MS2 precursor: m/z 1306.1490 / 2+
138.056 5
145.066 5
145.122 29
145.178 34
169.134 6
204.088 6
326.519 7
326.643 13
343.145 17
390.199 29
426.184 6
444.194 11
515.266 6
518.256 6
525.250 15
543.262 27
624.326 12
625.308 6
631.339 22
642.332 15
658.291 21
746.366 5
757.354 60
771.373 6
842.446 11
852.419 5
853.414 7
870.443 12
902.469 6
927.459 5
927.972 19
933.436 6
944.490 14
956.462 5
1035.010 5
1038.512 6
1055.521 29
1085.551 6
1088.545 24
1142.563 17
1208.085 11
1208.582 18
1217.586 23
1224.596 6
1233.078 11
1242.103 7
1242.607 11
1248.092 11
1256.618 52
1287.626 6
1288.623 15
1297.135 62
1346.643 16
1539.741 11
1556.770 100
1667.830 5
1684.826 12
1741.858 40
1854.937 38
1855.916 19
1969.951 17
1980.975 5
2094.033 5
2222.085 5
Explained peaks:
m/z 169.134: a2
m/z 343.145: PMN internal
m/z 390.199: y4
m/z 444.194: PMNT internal
m/z 515.266: a5
m/z 518.256: y5
m/z 525.250: b5-18
m/z 543.262: b5
m/z 624.326: b6-18
m/z 625.308: b6-17
m/z 631.339: y6
m/z 642.332: b6
m/z 658.291: PMNTVD internal
m/z 746.366: y7
m/z 757.354: b7
m/z 842.446: a8
m/z 852.419: b8-18
m/z 853.414: b8-17
m/z 870.443: b8
m/z 902.469: y8
m/z 927.459: b9
m/z 927.972: y16^2+
m/z 1035.010: y18^2+
m/z 1055.521: b10
m/z 1085.551: y19^2+
m/z 1088.545: y9
m/z 1142.563: y20^2+
m/z 1208.085: y21^2+
m/z 1208.582: y21^2+ isotope
m/z 1217.586: y10
m/z 1224.596: b22-17^2+
m/z 1233.078: b22^2+
m/z 1248.092: y22-17^2+
m/z 1256.618: y22^2+
m/z 1297.135: prec-18^2+
m/z 1346.643: y11
m/z 1539.741: y13-17
m/z 1556.770: y13
m/z 1667.830: y14-17
m/z 1684.826: y14
m/z 1741.858: y15
m/z 1854.937: y16
m/z 1969.951: y17
m/z 1980.975: b17
m/z 2094.033: b18
m/z 2222.085: b19
Match: VPMNTVDLGQPIEEWRDLQGGEK - 0.99
Mods: none; Calculated monoisotopic mass: 2610.2748 Da; Precursor error: +3.3 ppm; Cleavages seen: 19 of 22; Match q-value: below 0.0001; Observed mass: 2610.283 Da; Residues the ladder does not order: P11-I12, G20-E22

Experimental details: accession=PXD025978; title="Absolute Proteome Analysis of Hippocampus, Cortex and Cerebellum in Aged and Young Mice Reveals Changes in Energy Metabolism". Organism(s): Mus musculus. Sample conditions: strain: C57BL/10J; extract: SDS lysate, MED FASP LysC and trypsin digest. Proteins were cut into peptides with trypsin. The measurements used Q Exactive HF as the mass spectrometer and HCD for fragmentation.